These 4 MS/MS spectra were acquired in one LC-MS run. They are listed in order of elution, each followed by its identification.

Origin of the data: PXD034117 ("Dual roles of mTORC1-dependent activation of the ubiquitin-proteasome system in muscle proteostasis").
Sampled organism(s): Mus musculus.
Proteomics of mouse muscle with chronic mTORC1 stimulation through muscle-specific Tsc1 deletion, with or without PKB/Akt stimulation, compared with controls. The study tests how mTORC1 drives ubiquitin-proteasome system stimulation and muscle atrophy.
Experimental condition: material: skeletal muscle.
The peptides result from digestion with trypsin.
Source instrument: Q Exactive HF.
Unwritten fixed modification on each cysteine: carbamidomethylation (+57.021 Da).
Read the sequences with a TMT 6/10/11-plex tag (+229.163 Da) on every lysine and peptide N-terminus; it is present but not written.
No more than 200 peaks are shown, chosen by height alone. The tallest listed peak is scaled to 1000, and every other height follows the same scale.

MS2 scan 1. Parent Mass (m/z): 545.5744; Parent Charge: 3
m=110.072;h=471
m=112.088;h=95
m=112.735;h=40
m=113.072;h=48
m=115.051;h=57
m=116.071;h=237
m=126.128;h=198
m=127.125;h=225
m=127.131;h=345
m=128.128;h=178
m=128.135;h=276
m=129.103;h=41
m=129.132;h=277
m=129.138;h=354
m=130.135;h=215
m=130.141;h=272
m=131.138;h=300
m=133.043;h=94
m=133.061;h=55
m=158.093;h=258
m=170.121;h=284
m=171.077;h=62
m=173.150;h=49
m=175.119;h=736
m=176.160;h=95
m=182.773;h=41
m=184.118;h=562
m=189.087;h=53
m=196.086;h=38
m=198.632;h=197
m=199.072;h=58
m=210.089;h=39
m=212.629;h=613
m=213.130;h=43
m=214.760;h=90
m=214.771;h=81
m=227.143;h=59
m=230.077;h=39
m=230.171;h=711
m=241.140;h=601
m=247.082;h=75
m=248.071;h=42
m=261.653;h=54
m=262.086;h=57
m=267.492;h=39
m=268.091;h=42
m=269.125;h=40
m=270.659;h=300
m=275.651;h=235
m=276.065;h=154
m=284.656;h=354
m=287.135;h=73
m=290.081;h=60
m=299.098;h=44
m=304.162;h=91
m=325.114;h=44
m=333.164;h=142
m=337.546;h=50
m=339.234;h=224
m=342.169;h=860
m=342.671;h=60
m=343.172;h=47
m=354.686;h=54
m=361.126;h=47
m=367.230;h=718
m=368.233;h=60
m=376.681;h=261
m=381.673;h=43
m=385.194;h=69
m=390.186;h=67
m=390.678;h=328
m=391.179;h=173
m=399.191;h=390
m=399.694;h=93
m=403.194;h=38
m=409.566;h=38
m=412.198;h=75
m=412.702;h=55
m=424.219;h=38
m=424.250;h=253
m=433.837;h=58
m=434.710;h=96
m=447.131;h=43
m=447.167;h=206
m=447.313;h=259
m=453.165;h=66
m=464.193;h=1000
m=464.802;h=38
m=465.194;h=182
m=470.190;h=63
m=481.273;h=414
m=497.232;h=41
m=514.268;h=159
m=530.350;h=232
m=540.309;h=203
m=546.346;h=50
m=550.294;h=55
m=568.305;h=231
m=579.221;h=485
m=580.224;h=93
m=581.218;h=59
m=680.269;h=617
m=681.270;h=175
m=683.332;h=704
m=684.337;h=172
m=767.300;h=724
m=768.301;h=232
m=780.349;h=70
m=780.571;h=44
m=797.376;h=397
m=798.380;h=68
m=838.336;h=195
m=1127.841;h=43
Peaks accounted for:
110.072: imm. H
112.088: imm. R-NH3
115.051: internal-GG
126.128: tag reporter
127.125: tag reporter
127.131: tag reporter
128.128: tag reporter
128.135: tag reporter
129.132: tag reporter
129.138: tag reporter
130.135: tag reporter
130.141: tag reporter
131.138: tag reporter
133.043: imm. C(cam)
158.093: y(1)-NH3
171.077: internal-ST-H2O
175.119: y(1)
184.118: b(1)++
189.087: internal-ST
212.629: b(2)++
213.130: b(2)++ M+1
230.077: internal-DN
230.171: cleaved tag
241.140: b(3)++
248.071: internal-DC-CO
262.086: internal-CE-CO
275.651: b(4)-H2O++
276.065: internal-DC
284.656: b(4)++
287.135: y(2)-NH3
290.081: internal-CE
304.162: y(2)
333.164: b(5)-H2O++
339.234: a(1)
342.169: b(5)++
342.671: b(5)++ M+1
343.172: b(5)++ M+2
367.230: b(1)
368.233: b(1) M+1
390.186: b(6)-H2O++
390.678: b(6)-NH3++
391.179: b(6)-NH3++ M+1
399.191: b(6)++
399.694: b(6)++ M+1
424.250: b(2)
434.710: b(7)++
447.167: y(3)-NH3
464.193: y(3)
465.194: y(3) M+1
481.273: b(3)
540.309: a(4)
550.294: b(4)-H2O
568.305: b(4)
579.221: y(4)
580.224: y(4) M+1
680.269: y(5)
681.270: y(5) M+1
683.332: b(5)
684.337: b(5) M+1
767.300: y(6)
768.301: y(6) M+1
780.349: b(6)-NH3
797.376: b(6)
798.380: b(6) M+1
838.336: y(7)
Ranked matches:
* HGGSDNASTDCER [0.99]
Chemical formula: C59[13C]4H100N21[15N]O27S; Theoretical neutral mass: 1633.6954 Da; Precursor mass error: +3.7 ppm; Share of listed intensity explained: 82%; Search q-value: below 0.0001

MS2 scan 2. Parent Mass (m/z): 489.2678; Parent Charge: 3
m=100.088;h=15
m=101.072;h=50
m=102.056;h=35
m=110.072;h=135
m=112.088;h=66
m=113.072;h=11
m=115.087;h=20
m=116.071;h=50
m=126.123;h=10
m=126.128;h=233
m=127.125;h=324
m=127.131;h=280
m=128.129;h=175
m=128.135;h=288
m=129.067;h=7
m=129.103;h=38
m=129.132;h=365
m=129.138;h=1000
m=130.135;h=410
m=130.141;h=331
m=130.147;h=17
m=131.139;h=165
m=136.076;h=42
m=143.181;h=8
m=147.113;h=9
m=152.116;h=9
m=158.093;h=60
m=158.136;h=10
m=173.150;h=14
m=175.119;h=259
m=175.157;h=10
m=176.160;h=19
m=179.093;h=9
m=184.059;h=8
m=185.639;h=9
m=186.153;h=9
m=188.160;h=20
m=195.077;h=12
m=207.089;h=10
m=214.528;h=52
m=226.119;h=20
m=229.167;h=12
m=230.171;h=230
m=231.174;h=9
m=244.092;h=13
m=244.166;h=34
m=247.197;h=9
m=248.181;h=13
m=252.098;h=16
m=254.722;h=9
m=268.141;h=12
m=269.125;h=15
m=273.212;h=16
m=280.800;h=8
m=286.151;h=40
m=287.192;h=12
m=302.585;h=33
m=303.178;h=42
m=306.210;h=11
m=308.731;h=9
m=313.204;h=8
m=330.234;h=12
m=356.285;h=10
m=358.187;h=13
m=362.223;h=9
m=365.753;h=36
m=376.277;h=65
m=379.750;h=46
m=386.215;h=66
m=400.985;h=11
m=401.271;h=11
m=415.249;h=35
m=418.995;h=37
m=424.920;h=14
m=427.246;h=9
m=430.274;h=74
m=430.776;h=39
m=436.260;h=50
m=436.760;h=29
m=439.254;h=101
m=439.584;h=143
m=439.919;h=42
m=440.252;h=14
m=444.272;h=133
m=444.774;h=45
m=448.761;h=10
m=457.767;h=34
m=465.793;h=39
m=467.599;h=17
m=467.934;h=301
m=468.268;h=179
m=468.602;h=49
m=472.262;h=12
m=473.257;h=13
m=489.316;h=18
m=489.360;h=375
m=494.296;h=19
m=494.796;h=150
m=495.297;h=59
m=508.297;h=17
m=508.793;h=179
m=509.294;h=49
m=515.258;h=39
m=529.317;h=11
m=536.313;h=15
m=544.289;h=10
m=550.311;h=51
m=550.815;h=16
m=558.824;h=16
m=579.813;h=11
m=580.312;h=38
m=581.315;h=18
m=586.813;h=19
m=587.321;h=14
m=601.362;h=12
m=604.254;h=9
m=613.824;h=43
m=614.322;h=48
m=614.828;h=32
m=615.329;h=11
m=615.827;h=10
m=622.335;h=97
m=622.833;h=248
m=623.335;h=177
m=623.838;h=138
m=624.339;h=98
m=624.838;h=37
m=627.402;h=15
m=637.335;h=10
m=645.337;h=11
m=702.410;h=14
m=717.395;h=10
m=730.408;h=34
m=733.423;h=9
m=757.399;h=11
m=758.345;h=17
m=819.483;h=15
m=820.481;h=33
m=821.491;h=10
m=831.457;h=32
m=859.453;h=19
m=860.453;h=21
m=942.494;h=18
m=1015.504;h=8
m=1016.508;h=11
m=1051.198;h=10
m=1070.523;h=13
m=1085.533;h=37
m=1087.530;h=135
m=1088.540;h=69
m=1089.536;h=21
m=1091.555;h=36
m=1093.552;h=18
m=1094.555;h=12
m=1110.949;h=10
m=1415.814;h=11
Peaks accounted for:
101.072: imm. Q
102.056: imm. E
112.088: imm. R-NH3
126.123: tag reporter
126.128: tag reporter
127.125: tag reporter
127.131: tag reporter
128.129: tag reporter
128.135: tag reporter
129.132: tag reporter
129.138: tag reporter
130.135: tag reporter
130.141: tag reporter
130.147: tag reporter
131.139: tag reporter
158.093: y(1)-NH3
175.119: y(1)
230.171: cleaved tag
231.174: cleaved tag M+1
286.151: y(2)-NH3
287.192: b(1)
303.178: y(2)
379.750: b(3)++
386.215: y(3)-CH4SO
444.272: b(4)++
444.774: b(4)++ M+1
467.934: p-CH4SO+++
468.268: p-CH4SO+++ M+1
468.602: p-CH4SO+++ M+2
508.793: b(5)++
509.294: b(5)++ M+1
515.258: y(4)-CH4SO
637.335: b(7)-H2O++
758.345: y(6)-CH4SO
Ranked matches:
* GKNEEM(+15.99)QR [0.99]
Chemical formula: C54[13C]8H106N16[15N]2O20S; Theoretical neutral mass: 1464.7761 Da; Precursor mass error: +3.8 ppm; Share of listed intensity explained: 57%; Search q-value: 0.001

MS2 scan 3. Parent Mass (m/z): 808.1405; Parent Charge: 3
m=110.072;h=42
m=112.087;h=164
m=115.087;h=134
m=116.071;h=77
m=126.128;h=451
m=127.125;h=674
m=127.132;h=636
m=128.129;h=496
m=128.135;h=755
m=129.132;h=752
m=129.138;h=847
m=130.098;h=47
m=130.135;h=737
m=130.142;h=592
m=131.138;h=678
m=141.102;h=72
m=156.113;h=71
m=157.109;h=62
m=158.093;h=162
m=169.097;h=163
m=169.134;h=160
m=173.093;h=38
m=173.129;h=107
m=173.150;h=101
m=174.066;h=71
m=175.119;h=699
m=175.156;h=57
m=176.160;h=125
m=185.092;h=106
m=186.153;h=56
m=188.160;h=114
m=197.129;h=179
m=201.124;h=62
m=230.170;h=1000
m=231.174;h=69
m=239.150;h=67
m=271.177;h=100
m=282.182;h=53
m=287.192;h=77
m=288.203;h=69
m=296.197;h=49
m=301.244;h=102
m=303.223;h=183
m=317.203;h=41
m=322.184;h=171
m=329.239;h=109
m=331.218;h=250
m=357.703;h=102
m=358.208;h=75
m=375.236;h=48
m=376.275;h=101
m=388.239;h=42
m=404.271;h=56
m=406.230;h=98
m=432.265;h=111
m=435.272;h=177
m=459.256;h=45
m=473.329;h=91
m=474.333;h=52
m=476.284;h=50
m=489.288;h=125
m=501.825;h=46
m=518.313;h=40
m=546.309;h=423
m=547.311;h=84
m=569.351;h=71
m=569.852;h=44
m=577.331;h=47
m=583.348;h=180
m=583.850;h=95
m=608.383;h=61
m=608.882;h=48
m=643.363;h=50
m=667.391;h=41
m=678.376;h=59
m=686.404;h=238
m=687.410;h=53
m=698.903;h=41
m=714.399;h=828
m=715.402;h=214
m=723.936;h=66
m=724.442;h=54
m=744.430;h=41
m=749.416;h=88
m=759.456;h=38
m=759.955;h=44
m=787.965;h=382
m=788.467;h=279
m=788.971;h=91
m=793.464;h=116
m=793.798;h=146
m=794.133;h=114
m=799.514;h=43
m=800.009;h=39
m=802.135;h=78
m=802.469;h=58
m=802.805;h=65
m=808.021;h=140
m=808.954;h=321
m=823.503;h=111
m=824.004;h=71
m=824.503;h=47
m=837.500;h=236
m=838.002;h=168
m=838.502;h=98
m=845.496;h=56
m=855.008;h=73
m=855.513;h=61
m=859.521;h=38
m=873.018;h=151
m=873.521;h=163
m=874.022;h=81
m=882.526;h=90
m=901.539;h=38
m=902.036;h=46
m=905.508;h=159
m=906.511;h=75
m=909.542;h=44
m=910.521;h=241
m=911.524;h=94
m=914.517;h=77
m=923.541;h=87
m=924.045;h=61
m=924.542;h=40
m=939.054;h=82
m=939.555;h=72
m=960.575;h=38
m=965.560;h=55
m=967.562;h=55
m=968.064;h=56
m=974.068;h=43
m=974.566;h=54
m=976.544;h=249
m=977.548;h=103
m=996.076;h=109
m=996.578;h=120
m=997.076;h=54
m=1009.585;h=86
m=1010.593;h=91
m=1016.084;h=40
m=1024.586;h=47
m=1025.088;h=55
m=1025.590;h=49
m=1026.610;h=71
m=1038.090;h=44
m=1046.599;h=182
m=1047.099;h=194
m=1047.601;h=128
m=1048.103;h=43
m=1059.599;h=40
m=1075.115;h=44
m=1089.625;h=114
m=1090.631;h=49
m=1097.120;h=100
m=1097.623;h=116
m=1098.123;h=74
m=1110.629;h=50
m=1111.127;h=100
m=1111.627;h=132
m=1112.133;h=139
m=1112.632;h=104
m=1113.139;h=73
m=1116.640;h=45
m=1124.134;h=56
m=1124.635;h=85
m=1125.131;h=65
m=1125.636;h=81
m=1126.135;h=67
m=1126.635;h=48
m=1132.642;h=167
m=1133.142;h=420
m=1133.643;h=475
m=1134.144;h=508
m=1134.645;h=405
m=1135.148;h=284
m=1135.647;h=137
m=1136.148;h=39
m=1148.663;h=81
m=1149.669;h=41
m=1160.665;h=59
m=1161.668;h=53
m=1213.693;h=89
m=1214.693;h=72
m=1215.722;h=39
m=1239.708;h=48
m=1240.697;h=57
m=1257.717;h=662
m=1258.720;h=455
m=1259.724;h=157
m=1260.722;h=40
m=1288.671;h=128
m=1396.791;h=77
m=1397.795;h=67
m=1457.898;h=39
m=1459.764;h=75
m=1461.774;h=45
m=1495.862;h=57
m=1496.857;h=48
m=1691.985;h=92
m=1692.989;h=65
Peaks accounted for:
112.087: imm. R-NH3
126.128: tag reporter
127.125: tag reporter
127.132: tag reporter
128.129: tag reporter
128.135: tag reporter
129.132: tag reporter
129.138: tag reporter
130.135: tag reporter
130.142: tag reporter
131.138: tag reporter
141.102: internal-PA-CO
157.109: y(1)-H2O
158.093: y(1)-NH3
169.097: internal-PA
169.134: internal-PV-CO
173.093: internal-AT
173.129: internal-SL-CO
175.119: y(1)
197.129: internal-PV
201.124: internal-SL
230.170: cleaved tag
231.174: cleaved tag M+1
271.177: y(2)-NH3
282.182: internal-PAI
288.203: y(2)
296.197: internal-PVV
303.223: a(1)
331.218: b(1)
375.236: y(3)
404.271: a(2)
432.265: b(2)
459.256: y(4)-NH3
476.284: y(4)
489.288: b(3)
518.313: a(4)
546.309: b(4)
547.311: b(4) M+1
577.331: y(5)
583.348: b(10)++
583.850: b(10)++ M+1
643.363: b(5)
667.391: b(12)++
678.376: y(6)
686.404: a(6)
687.410: a(6) M+1
698.903: y(14)-NH3++
714.399: b(6)
715.402: b(6) M+1
723.936: b(13)++
724.442: b(13)++ M+1
749.416: y(7)
759.456: b(14)++
759.955: b(14)++ M+1
787.965: b(15)++
788.467: b(15)++ M+1
788.971: b(15)++ M+2
802.135: p-H2O+++
802.469: p-H2O+++ M+1
802.805: p-H2O+++ M+2
837.500: b(16)++
838.002: b(16)++ M+1
838.502: b(16)++ M+2
855.008: y(17)++
855.513: y(17)++ M+1
873.018: b(17)++
873.521: b(17)++ M+1
874.022: b(17)++ M+2
882.526: a(8)
905.508: y(9)
906.511: y(9) M+1
910.521: b(8)
911.524: b(8) M+1
923.541: b(18)++
924.045: b(18)++ M+1
924.542: b(18)++ M+2
939.054: y(19)++
939.555: y(19)++ M+1
965.560: b(19)-NH3++
967.562: y(20)++
968.064: y(20)++ M+1
974.068: b(19)++
974.566: b(19)++ M+1
976.544: y(10)
977.548: y(10) M+1
996.076: y(21)++
996.578: y(21)++ M+1
997.076: y(21)++ M+2
1009.585: b(9)
1010.593: b(9) M+1
1016.084: b(20)-NH3++
1024.586: b(20)++
1025.088: b(20)++ M+1
1025.590: b(20)++ M+2
1038.090: y(22)-NH3++
1046.599: y(22)++
1047.099: y(22)++ M+1
1047.601: y(22)++ M+2
1048.103: y(22)++ M+3
1059.599: b(21)-NH3++
1089.625: y(11)
1090.631: y(11) M+1
1148.663: b(10)-NH3
1149.669: b(10)-NH3 M+1
1160.665: y(12)
1161.668: y(12) M+1
1239.708: y(13)-H2O
1240.697: y(13)-NH3
1257.717: y(13)
1258.720: y(13) M+1
1259.724: y(13) M+2
1260.722: y(13) M+3
1396.791: y(14)-NH3
1397.795: y(14)-NH3 M+1
1495.862: y(15)-NH3
1496.857: y(15)-NH3 M+1
1691.985: y(17)-NH3
1692.989: y(17)-NH3 M+1
Ranked matches:
* TTGGPAPVVRPAIAGVATTTSLR [0.99]
Chemical formula: C103[13C]4H185N30[15N]O32; Theoretical neutral mass: 2421.3906 Da; Precursor mass error: +3.7 ppm; Share of listed intensity explained: 71%; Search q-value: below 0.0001

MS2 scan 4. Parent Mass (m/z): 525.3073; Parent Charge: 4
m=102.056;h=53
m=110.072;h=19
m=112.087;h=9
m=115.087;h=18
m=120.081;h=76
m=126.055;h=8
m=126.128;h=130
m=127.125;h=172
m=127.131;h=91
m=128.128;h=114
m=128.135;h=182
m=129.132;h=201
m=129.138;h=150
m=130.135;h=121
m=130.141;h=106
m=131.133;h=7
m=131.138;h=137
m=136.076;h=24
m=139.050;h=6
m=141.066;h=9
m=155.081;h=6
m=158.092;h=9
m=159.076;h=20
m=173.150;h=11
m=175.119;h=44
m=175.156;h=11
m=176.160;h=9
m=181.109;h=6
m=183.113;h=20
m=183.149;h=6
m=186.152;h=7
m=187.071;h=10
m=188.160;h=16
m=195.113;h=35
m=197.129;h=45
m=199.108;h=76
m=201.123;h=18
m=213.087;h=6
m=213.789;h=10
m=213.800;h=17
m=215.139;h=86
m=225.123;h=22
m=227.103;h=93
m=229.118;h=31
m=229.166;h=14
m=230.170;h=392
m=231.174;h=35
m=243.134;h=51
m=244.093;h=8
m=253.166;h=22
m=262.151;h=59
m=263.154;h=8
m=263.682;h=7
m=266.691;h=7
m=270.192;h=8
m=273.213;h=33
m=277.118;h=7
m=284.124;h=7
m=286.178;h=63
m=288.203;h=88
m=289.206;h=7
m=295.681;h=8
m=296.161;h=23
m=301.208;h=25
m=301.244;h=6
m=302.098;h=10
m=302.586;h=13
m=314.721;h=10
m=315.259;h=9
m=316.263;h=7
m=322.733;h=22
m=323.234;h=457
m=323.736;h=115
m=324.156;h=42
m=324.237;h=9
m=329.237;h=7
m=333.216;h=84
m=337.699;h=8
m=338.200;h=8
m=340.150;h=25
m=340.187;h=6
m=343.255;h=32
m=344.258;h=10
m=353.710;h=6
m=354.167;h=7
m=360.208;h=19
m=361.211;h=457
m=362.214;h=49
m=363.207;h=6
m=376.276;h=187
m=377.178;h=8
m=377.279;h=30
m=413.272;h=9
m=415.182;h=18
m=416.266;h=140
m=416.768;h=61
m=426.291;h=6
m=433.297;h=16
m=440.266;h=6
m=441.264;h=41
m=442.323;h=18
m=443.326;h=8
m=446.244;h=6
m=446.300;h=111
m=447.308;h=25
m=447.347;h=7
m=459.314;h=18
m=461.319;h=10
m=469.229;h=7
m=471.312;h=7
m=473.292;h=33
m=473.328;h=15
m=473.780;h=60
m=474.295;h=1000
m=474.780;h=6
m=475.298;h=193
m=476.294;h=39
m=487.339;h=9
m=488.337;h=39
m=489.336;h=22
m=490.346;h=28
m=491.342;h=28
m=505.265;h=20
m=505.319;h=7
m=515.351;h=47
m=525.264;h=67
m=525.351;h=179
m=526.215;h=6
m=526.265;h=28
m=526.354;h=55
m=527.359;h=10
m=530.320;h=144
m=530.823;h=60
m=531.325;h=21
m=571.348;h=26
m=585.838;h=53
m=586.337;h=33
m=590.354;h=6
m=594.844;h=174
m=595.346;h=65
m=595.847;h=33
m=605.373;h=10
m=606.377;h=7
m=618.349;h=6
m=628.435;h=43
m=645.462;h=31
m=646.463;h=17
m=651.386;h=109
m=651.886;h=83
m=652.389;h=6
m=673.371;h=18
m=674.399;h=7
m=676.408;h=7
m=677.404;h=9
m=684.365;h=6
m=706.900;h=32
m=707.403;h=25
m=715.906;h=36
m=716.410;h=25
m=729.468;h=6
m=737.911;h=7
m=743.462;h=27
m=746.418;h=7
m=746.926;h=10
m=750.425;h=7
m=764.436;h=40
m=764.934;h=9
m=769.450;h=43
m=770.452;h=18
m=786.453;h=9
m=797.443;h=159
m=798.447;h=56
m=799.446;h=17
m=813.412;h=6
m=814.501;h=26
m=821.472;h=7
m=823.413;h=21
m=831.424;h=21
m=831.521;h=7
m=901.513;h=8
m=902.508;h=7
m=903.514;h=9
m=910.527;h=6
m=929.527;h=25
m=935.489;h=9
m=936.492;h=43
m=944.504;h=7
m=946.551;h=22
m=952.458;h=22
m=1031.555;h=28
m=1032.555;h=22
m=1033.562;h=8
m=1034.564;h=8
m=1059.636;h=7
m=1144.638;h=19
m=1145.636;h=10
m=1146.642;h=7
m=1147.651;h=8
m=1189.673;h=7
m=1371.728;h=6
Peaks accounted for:
102.056: imm. E
112.087: imm. R-NH3
126.128: tag reporter
127.125: tag reporter
127.131: tag reporter
128.128: tag reporter
128.135: tag reporter
129.132: tag reporter
129.138: tag reporter
130.135: tag reporter
130.141: tag reporter
131.133: tag reporter
131.138: tag reporter
159.076: internal-DA-CO
187.071: internal-DA
195.113: internal-PP
199.108: internal-PE-CO
201.123: internal-LD-CO
215.139: internal-EI-CO
225.123: internal-EI-H2O
227.103: internal-PE
229.118: internal-LD
230.170: cleaved tag
231.174: cleaved tag M+1
243.134: internal-EI
266.691: y(2)++
270.192: internal-LR
302.098: internal-DAD
314.721: y(3)-NH3++
323.234: y(3)++
323.736: y(3)++ M+1
324.156: internal-PPE
324.237: y(3)++ M+2
333.216: a(1)
340.187: internal-PEI
361.211: b(1)
362.214: b(1) M+1
376.276: y(1)
377.279: y(1) M+1
415.182: internal-LDAD
416.266: y(5)++
416.768: y(5)++ M+1
446.300: a(2)
447.308: a(2) M+1
469.229: internal-PEIE
473.780: y(6)++
474.295: b(2)
475.298: b(2) M+1
515.351: y(2)-NH3
530.320: y(7)++
530.823: y(7)++ M+1
531.325: y(7)++ M+2
571.348: b(3)
585.838: y(8)-H2O++
586.337: y(8)-H2O++ M+1
594.844: y(8)++
595.346: y(8)++ M+1
595.847: y(8)++ M+2
628.435: y(3)-NH3
645.462: y(3)
646.463: y(3) M+1
651.386: y(9)++
651.886: y(9)++ M+1
652.389: y(9)++ M+2
706.900: y(10)-H2O++
707.403: y(10)-H2O++ M+1
715.906: y(10)++
716.410: y(10)++ M+1
743.462: y(4)-NH3
764.436: y(11)++
764.934: y(11)++ M+1
769.450: a(5)
770.452: a(5) M+1
797.443: b(5)
798.447: b(5) M+1
799.446: b(5) M+2
814.501: y(5)-NH3
831.521: y(5)
910.527: b(6)
929.527: y(6)-NH3
946.551: y(6)
1059.636: y(7)
Ranked matches:
* MLPPEIELDADLRK [0.99]
Chemical formula: C88[13C]8H162N20[15N]2O27S; Theoretical neutral mass: 2097.1910 Da; Precursor mass error: +4.3 ppm; Share of listed intensity explained: 77%; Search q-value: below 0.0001